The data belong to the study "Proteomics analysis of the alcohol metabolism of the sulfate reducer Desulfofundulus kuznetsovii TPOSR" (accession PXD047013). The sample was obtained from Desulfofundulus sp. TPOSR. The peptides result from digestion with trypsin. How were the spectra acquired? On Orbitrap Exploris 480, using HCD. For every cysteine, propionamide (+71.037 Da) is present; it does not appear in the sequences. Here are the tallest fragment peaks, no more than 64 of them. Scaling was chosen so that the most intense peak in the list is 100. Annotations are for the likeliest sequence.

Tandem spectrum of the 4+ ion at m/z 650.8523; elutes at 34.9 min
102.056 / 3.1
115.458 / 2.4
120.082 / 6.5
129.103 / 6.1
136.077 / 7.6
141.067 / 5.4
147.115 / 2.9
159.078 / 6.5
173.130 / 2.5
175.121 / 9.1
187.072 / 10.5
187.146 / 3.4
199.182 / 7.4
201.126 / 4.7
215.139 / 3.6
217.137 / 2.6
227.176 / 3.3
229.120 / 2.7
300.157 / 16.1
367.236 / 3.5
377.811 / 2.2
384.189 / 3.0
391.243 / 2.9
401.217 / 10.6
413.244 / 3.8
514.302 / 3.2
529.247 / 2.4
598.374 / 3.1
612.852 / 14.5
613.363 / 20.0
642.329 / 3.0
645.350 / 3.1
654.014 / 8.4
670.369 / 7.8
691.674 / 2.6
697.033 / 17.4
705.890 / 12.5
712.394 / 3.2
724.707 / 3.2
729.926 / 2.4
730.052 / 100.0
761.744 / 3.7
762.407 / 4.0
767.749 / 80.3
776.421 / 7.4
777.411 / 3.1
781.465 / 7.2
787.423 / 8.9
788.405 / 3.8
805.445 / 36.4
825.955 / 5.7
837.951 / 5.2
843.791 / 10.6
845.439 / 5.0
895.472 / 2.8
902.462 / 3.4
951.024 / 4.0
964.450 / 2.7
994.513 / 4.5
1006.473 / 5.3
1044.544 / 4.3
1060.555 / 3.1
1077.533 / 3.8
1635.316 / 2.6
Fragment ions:
175.121,y1+ +R
401.217,y3+ +PE
514.302,y4+ +I
613.363,y5+ +V
612.852,y10++
670.369,y11++ +D
705.890,y12++ +A
787.423,y13++ +Y
837.951,y14++ +T
902.462,y15++ +E
654.014,y16+++ +R
697.033,y17+++ +E
730.052,y18+++ +V
767.749,y19+++ +I
805.445,y20+++ +I
843.791,y21+++ +D
187.072,b2+ +AD
300.157,b3+ +I
413.244,b4+ +I
994.513,b17++
384.189,y3-NH3+
159.078,a2+
199.182,internal II-CO
201.126,internal DI-CO
227.176,internal II
229.120,internal DI
102.056,Imm-E
136.077,Imm-Y
Interpretation: ADIIVERETYADLLRNDVIPER - confident
Formula: C113H186N32O38 | Theoretical neutral mass: 2599.3606 Da | Error: +7.5 ppm | Explained intensity: 76% | Cleavages seen: 16 of 21 | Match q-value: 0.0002